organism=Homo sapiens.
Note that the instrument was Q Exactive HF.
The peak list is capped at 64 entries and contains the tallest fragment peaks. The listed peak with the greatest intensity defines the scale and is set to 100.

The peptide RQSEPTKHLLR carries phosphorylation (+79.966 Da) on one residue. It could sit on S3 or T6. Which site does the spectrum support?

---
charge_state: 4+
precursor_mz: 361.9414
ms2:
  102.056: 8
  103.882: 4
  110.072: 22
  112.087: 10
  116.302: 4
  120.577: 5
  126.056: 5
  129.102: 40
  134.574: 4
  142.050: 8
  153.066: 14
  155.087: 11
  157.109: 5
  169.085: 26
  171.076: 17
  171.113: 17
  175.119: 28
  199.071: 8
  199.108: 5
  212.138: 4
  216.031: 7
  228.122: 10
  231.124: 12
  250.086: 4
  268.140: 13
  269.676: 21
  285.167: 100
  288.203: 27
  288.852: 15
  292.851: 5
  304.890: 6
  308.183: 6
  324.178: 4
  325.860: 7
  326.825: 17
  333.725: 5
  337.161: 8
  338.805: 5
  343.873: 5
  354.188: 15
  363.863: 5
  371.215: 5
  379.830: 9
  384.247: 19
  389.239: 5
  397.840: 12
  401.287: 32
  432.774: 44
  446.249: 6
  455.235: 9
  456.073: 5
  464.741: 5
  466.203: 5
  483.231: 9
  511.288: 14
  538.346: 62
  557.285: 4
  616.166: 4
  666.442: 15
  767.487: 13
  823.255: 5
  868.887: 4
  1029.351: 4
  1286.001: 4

Ion evidence (y7+++ at 288.852, y7++ at 432.774 and y6 at 767.487) fits S3, not T6. The peptide is RQS(+79.97)EPTKHLLR, with the modification on S3.

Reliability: almost certain
Assigned peaks:
102.056,immonium E
110.072,immonium H
112.087,immonium R-NH3
134.574,b2-NH3++
157.109,y1-H2O
171.113,internal-PT-CO
175.119,y1
199.108,internal-PT
268.140,b2-NH3
269.676,y4++
285.167,b2
288.203,y2
288.852,y7+++
333.725,y5++
354.188,b3-H3PO4
384.247,y6++
401.287,y3
432.774,y7++
483.231,b4-H3PO4
538.346,y4
666.442,y5
767.487,y6